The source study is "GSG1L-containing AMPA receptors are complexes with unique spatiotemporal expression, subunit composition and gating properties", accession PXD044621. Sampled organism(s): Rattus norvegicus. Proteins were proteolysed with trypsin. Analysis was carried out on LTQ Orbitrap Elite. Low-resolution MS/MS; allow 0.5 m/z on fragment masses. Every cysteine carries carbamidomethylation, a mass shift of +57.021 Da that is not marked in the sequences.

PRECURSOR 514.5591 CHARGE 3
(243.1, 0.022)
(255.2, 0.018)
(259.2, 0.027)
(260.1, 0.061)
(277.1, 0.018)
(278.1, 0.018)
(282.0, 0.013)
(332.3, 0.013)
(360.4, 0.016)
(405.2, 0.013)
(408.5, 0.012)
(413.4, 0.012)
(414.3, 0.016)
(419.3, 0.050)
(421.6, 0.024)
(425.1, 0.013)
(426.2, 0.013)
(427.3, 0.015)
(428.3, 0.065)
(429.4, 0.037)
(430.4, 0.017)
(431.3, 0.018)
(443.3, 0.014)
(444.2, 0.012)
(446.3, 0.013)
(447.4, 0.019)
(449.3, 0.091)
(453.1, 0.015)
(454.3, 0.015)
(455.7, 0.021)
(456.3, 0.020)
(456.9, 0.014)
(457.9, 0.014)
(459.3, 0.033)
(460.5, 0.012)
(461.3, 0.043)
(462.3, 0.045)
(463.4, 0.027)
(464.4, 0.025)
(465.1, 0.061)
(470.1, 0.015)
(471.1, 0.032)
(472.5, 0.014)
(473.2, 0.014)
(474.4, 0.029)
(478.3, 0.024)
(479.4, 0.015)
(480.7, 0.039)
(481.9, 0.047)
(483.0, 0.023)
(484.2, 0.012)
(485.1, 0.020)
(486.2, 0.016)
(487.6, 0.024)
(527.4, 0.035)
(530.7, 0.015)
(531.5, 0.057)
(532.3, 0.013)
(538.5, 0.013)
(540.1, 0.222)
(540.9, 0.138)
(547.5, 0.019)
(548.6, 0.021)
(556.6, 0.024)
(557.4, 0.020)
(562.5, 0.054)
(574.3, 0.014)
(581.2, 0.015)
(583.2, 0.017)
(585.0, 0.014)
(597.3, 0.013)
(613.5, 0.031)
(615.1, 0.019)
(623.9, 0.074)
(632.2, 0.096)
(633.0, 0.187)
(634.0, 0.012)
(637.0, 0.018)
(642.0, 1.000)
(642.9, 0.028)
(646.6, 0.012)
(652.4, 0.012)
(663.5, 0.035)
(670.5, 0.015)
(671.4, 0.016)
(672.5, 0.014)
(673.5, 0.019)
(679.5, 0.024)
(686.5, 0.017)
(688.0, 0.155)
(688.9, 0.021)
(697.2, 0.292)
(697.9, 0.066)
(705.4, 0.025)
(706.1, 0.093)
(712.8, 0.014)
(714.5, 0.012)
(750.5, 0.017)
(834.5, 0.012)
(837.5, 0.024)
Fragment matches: y13 2+ at 642.0, y14-H2O 2+ or y14-NH3 2+ at 697.2, y13-H2O 2+ at 633.0, y14 2+ at 706.1, y4 at 449.3, b2 at 260.1, y5 at 562.5, y8 2+ at 419.3, y6 at 663.5, y10 2+ at 527.4, y12 2+ at 613.5, b7 at 705.4, y8 at 837.5
Best match: MQGGDTDSSTLGHHV, 0.99
Mods: none
Explained intensity: 45%
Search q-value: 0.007
Protein: Septin-2 (Septin2, Q91Y81)
Peptide ends: one end was not made by the enzyme